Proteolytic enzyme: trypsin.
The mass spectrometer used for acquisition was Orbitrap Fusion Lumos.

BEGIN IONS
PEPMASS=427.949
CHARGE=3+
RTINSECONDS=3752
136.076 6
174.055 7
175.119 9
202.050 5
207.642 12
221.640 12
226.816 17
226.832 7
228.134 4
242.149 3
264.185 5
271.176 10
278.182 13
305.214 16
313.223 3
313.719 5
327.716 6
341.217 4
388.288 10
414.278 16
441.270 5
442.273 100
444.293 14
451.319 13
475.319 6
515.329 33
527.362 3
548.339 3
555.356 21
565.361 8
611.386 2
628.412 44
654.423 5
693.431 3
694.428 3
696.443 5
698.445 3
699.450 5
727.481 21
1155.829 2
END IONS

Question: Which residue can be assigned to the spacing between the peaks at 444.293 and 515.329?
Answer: A residue mass of 71.037, that of alanine (A), matches the observed gap of 71.036.

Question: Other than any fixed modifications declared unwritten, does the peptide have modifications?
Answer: Yes. Modification(s): a TMTpro tag on the N-terminus.

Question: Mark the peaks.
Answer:
175.119,y1
221.640,b1^2
228.134,AGV internal
242.149,IAG internal
271.176,y2-17
278.182,b2^2
305.214,whole tag
327.716,b3^2
341.217,VIAG internal
414.278,a1
442.273,b1
444.293,y4
515.329,y5
527.362,a2
555.356,b2
611.386,y6-17
628.412,y6
654.423,b3
727.481,y7

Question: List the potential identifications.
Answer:
1. (tmtpro)-HIVIAGVLR [99%]

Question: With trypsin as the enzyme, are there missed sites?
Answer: No, none.

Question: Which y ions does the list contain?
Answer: y1, y4, y5, y6 and y7.

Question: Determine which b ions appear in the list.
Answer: b1, b2 and b3.